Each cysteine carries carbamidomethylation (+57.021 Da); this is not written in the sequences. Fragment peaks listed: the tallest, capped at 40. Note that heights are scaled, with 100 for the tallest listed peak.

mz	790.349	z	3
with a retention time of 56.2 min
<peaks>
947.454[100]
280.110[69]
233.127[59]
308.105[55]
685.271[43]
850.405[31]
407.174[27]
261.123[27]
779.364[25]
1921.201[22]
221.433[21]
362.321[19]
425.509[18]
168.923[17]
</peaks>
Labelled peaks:
internal-PY-CO 233.127
internal-PY 261.123
a2 280.110
b2 308.105
b3 407.174
internal-PNCQAN 685.271
y7 779.364
y8 850.405
y9 947.454
Likeliest peptide: CFVPNCQANPYAPAGTQSVCK (confidence 90%)
Formula: C100H153N29O32S3
Intensity explained: 82%
Taxon: Nitrospira moscoviensis
Precursor neutral mass: 2368.025 Da
Residues whose order the peaks leave open: C1-F2, P4-A12, G15-K21

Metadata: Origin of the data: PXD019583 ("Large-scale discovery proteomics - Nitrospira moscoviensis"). Species of origin: Nitrospira moscoviensis. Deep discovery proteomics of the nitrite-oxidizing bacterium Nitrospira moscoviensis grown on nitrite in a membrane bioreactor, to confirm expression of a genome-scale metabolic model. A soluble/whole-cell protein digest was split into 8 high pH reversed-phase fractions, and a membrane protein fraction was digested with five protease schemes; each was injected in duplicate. Sample conditions: run type: fraction series; strain: M-1; genome: NZ_CP011801.1; material: cells; medium: NOB mineral salts medium with nitrite; setting: membrane bioreactor, steady state; extract: soluble protein fraction, high pH reversed-phase fractionated; fraction: high pH fraction 8. The digesting enzyme was trypsin. Spectra were acquired on Q Exactive.